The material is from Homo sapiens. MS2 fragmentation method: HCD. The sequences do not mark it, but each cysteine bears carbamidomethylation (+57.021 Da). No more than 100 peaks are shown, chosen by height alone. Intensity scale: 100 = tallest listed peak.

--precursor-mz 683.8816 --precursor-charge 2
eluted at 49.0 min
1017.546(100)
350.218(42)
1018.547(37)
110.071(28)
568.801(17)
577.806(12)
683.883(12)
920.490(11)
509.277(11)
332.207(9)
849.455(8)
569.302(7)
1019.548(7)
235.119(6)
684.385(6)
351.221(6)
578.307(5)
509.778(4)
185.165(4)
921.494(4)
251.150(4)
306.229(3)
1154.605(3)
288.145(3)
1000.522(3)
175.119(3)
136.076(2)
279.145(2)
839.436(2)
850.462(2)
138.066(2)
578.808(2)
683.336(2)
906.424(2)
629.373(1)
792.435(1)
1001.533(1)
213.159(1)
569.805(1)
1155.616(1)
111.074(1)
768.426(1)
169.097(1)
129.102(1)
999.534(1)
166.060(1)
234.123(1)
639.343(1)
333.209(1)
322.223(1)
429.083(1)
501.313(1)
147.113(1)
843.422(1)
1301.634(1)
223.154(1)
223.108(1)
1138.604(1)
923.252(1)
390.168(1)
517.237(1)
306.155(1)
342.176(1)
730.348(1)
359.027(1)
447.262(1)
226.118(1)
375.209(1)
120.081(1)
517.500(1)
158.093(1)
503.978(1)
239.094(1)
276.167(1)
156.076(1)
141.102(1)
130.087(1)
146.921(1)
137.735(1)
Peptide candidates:
1) VLHPAGYQNVLR, probability 99%
Molecular formula: C62H99N19O16 | Explained intensity: 86% | Cleavages seen: 8 of 11 | Organism: Homo sapiens | Order not shown by the fragments: V1-L2, N9-L11
Assigned peaks: imm H = 110.071, imm H M+1 = 111.074, imm Y = 136.076, int(PA-CO) = 141.102, y1-NH3 = 158.093, int(PA) = 169.097, y1 = 175.119, a2 = 185.165, b2 = 213.159, int(LH-CO) = 223.154, int(PAG) = 226.118, int(HP) = 235.119, int(LH) = 251.150, int(HPA) = 306.155, a3 = 322.223, b3-H2O = 332.207, b3-H2O M+1 = 333.209, int(QNV) = 342.176, b3 = 350.218, b3 M+1 = 351.221, y4 = 501.313, y9(2+) = 509.277, y9(2+) M+1 = 509.778, int(PAGYQ) = 517.237, y10(2+) = 577.806, y10(2+) M+1 = 578.307, y10(2+) M+2 = 578.808, y5 = 629.373, precursor(2+) = 683.883, precursor(2+) M+1 = 684.385, y6 = 792.435, y7 = 849.455, y7 M+1 = 850.462, y8 = 920.490, y8 M+1 = 921.494, y9-NH3 = 1000.522, y9-NH3 M+1 = 1001.533, y9 = 1017.546, y9 M+1 = 1018.547, y9 M+2 = 1019.548, y10 = 1154.605, y10 M+1 = 1155.616